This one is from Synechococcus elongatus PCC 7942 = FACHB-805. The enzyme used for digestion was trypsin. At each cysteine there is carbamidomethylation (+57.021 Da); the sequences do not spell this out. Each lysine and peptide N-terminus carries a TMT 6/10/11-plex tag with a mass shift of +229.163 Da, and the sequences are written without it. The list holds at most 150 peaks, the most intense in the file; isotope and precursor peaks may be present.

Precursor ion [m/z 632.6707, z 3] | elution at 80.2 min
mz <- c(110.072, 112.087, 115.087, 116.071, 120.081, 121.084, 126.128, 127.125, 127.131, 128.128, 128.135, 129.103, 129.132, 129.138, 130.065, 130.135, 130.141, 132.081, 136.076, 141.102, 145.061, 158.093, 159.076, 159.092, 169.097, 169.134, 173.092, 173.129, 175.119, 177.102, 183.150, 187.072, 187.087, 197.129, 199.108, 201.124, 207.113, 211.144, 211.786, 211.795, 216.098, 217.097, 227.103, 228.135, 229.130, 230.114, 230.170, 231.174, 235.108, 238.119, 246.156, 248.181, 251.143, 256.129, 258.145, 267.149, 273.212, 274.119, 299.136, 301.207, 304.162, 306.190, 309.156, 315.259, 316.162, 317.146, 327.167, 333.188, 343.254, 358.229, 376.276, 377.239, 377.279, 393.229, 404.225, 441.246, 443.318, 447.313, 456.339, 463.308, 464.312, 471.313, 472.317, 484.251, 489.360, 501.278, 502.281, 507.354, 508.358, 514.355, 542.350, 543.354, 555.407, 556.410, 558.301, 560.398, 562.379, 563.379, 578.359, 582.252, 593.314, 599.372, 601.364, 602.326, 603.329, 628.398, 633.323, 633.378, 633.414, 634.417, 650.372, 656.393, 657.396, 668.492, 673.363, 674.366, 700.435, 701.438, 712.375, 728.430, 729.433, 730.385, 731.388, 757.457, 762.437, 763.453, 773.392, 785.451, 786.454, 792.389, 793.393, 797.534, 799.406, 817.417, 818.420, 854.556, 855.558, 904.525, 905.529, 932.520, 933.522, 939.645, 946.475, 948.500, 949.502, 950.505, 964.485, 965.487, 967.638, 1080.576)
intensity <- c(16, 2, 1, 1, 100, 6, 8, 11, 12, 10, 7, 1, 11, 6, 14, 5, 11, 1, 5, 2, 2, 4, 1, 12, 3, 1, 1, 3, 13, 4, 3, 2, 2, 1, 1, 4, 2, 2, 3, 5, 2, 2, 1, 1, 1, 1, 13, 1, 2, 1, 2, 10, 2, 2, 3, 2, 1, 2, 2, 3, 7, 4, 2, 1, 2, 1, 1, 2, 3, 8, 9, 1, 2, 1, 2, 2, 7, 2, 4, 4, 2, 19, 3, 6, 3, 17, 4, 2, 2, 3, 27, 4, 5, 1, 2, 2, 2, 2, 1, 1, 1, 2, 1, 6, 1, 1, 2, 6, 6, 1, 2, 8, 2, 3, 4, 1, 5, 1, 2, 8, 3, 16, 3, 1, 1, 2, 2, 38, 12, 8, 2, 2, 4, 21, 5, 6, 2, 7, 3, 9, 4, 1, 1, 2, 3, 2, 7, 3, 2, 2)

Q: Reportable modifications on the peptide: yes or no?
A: No modification to report.

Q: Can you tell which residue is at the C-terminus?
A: R, arginine.

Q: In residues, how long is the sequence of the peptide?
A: 17 residues.

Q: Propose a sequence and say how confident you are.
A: AGIAWGFFSGATPASAR, probability 0.99

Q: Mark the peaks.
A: imm R-NH3 = 112.087, imm F = 120.081, imm F M+1 = 121.084, tag reporter = 126.128, tag reporter = 127.125, tag reporter = 127.131, tag reporter = 128.128, tag reporter = 128.135, tag reporter = 129.132, tag reporter = 129.138, tag reporter = 130.135, tag reporter = 130.141, PA-CO internal = 141.102, SG internal = 145.061, y1-NH3 = 158.093, AS internal = 159.076, imm W = 159.092, PA internal = 169.097, AT internal = 173.092, y1 = 175.119, TP internal = 199.108, FS-CO internal = 207.113, SGA internal = 216.098, FS-H2O internal = 217.097, y2-NH3 = 229.130, GAT internal = 230.114, tag ion = 230.170, tag ion M+1 = 231.174, FS internal = 235.108, PAS-H2O internal = 238.119, y2 = 246.156, y5 2+ = 251.143, PAS internal = 256.129, a1 = 273.212, b1 = 301.207, y3-NH3 = 316.162, SGAT internal = 317.146, GATP internal = 327.167, y3 = 333.188, b2 = 358.229, y4 = 404.225, a3 = 443.318, b3 = 471.313, b3 M+1 = 472.317, y5-NH3 = 484.251, y5 = 501.278, y5 M+1 = 502.281, a4 = 514.355, b4 = 542.350, b4 M+1 = 543.354, y6 = 602.326, y6 M+1 = 603.329, y7 = 673.363, y7 M+1 = 674.366, a5 = 700.435, a5 M+1 = 701.438, y8-H2O = 712.375, b5 = 728.430, b5 M+1 = 729.433, y8 = 730.385, y8 M+1 = 731.388, a6 = 757.457, b6 = 785.451, b6 M+1 = 786.454, y9-H2O = 799.406, y9 = 817.417, y9 M+1 = 818.420, a7 = 904.525, a7 M+1 = 905.529, b7 = 932.520, b7 M+1 = 933.522, y10-H2O = 946.475, y10 = 964.485, y10 M+1 = 965.487
Further peaks fit a co-eluting peptide: FVTGQGEISLAVSK (3+, m/z 632.04): y1 = 376.276, y2 = 463.308, y3 = 562.379, y4 = 633.414, b5 = 762.437, b7 = 948.500